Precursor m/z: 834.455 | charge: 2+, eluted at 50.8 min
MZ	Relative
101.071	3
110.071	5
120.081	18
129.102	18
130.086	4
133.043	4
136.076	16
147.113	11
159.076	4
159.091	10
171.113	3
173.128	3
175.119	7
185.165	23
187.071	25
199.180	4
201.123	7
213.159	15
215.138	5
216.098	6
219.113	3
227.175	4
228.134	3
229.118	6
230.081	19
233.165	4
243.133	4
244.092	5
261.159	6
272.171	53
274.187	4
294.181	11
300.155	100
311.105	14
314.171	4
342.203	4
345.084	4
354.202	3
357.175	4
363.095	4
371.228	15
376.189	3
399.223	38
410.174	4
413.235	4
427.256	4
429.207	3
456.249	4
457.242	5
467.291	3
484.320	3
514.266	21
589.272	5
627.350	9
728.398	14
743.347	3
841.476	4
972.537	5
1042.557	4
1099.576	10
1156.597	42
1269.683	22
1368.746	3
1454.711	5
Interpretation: GEIVIGGSNITLGYFK
Est. probability: 99%
Lower-ranked matches: none close
Mods: none
Formula: C77H122N18O23
Monoisotopic mass: 1666.8930 Da
Intensity explained: 66%
Observed mass: 1666.895 Da
Matched peaks:
m/z 300.155: b(3)
m/z 1156.597: y(11)
m/z 399.223: b(4)
m/z 187.071: b(2)
m/z 185.165: IV-CO internal
m/z 1269.683: y(12)
m/z 514.266: y(4)
m/z 120.081: immonium F
m/z 129.102: y(1)-H2O
m/z 136.076: immonium Y
m/z 371.228: a(4)
m/z 213.159: IV internal
m/z 728.398: y(6)
m/z 147.113: y(1)
m/z 294.181: y(2)
m/z 1099.576: y(10)
m/z 627.350: y(5)
m/z 215.138: IT internal
m/z 457.242: y(3)
m/z 130.086: y(1)-NH3
m/z 159.076: a(2)
m/z 342.203: EIV internal
m/z 1042.557: y(9)
m/z 243.133: EI internal
m/z 841.476: y(7)
m/z 228.134: NI internal
m/z 171.113: IG internal
m/z 1368.746: y(13)

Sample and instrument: The sample originates from Arabidopsis thaliana. Sample details: material: anthers; time: flower stage 12-15; genotype: QQS overexpression (35S:QQS-Flag); extract: anti-FLAG immunoprecipitation. Proteins were digested with trypsin. Fragment spectra were generated by HCD and measured on LTQ.